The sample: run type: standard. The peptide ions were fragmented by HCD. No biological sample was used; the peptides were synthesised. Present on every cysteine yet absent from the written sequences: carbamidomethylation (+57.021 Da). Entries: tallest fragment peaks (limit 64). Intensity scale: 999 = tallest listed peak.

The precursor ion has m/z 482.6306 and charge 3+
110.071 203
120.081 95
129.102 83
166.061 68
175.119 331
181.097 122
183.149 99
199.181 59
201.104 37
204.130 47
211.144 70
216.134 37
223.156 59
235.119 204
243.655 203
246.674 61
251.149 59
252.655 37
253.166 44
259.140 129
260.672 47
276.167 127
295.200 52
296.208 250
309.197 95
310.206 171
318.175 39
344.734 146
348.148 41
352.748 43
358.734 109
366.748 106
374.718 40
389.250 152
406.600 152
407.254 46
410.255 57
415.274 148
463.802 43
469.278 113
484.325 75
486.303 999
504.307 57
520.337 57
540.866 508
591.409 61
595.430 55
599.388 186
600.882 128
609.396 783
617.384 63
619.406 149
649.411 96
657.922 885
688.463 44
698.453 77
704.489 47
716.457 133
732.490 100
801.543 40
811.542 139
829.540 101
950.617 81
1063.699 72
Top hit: MPHLRLVLPITR
Confidence in the match: 0.99
Competing matches: none in contention
PTMs: none; Calculated monoisotopic mass: 1444.8701 Da; Precursor mass error: -0.1 ppm; Share of listed intensity explained: 72%; Cleavages seen: 11 of 11; Order not fixed by the main ion series: none
Assigned peaks:
175.119: y1
276.167: y2
389.250: y3
486.303: y4
243.655: y4^2
599.388: y5
698.453: y6
811.542: y7
484.325: y8^2
540.866: y9^2
609.396: y10^2
406.600: y10^3
657.922: y11^2
318.175: b5^2
374.718: b6^2
259.140: y2-17
469.278: y4-17
950.617: y8-17
1063.699: y9-17
600.882: y10-17^2
649.411: y11-17^2
348.148: b3-18
201.104: a2
183.149: int(LP-28)
211.144: int(LP)
223.156: int(HL-28)
235.119: int(PH)
251.149: int(HL)
407.254: int(HLR)
504.307: int(PHLR)
520.337: int(HLRL)
617.384: int(PHLRL)
716.457: int(PHLRLV)
110.071: immonium H